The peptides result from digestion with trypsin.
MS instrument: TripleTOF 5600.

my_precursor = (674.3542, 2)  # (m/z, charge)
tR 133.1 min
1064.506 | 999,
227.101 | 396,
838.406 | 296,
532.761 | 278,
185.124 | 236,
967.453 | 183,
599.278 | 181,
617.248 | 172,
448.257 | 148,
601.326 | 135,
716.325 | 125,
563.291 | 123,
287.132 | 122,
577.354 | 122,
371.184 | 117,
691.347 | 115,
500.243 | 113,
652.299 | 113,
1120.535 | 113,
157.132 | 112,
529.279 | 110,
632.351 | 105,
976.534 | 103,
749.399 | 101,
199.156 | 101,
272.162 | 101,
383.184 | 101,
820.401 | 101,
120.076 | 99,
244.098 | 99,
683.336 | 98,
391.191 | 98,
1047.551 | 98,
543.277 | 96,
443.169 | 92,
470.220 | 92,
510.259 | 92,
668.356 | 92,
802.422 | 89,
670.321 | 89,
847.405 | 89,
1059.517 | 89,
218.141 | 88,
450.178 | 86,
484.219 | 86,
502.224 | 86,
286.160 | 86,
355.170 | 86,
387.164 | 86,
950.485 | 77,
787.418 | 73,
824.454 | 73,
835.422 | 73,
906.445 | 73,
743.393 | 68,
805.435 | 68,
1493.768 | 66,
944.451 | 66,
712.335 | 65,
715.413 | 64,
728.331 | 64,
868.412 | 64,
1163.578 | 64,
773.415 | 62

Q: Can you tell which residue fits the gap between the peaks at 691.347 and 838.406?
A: For a gap of 147.059, the match is phenylalanine (F), with residue mass 147.068.

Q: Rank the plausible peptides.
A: ALVPEFQDVMAK
How sure: very strong

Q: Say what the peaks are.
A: 157.132 a_2; 448.257 y_4; 532.761 y_9++; 563.291 y_5; 691.347 y_6; 716.325 internal-PEFQDV; 820.401 y_7-H2O; 838.406 y_7; 967.453 y_8; 1064.506 y_9; 1163.578 y_10

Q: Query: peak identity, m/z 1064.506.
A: m/z 1064.506 = y_9; the last 9 residues (PEFQDVMAK), charge 1+.

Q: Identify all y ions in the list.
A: y4, y5, y6, y7, y8, y9 and y10.

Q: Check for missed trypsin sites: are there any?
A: No site was missed.